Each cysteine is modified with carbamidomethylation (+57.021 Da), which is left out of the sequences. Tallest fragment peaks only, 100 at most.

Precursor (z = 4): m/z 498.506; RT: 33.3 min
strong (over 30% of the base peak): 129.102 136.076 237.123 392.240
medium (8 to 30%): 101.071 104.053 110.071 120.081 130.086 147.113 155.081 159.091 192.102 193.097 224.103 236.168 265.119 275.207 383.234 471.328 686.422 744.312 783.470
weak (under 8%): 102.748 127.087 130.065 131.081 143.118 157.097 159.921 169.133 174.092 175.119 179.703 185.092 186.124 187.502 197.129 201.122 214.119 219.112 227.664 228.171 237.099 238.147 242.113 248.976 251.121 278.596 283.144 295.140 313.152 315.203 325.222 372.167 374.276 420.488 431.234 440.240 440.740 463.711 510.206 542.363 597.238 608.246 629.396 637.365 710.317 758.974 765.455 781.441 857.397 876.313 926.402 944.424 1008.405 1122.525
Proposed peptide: TYFSHWADLSPGSAPVKK
Est. probability: 99%
PTMs: none; Elemental formula: C93H135N23O26; Calculated mass: 1989.9949 Da; Matched intensity: 72%; Bonds covered: 9 of 17; Neutral mass: 1989.995 Da
Annotation:
  110.07 imm(H)
  120.08 imm(F)
  127.09 internal PG-CO
  129.10 y1-H2O
  130.09 y1-NH3
  136.08 imm(Y)
  147.11 y1
  155.08 internal PG
  157.10 internal SP-CO
  159.09 imm(W)
  169.13 internal PV-CO
  185.09 internal SP
  197.13 internal PV
  201.12 internal LS
  224.10 internal SPG-H2O
  228.17 internal VK
  236.17 y4^2
  237.12 a2
  242.11 internal SPG
  265.12 b2
  275.21 y2
  313.15 internal PGSA
  315.20 y6^2
  325.22 internal PVK
  372.17 internal FSH
  374.28 y3
  383.23 y8-H2O^2
  392.24 y8^2
  471.33 y4
  510.21 internal HWAD
  542.36 y5
  629.40 y6
  686.42 y7
  765.46 y8-H2O
  783.47 y8

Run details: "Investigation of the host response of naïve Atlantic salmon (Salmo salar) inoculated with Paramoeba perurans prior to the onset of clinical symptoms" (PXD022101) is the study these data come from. Source species: Salmo salar. Serum diluted in Tris/SDS buffer, reduced with DTT, FASP clean-up, iodoacetamide alkylation, trypsin digestion, C18 StageTip desalting; 60 min C18 nanoLC gradient, Q Exactive data-dependent top-12 HCD, label-free. Conditions of this sample: material: blood serum. The sample was digested using trypsin. Setup: Q Exactive, HCD.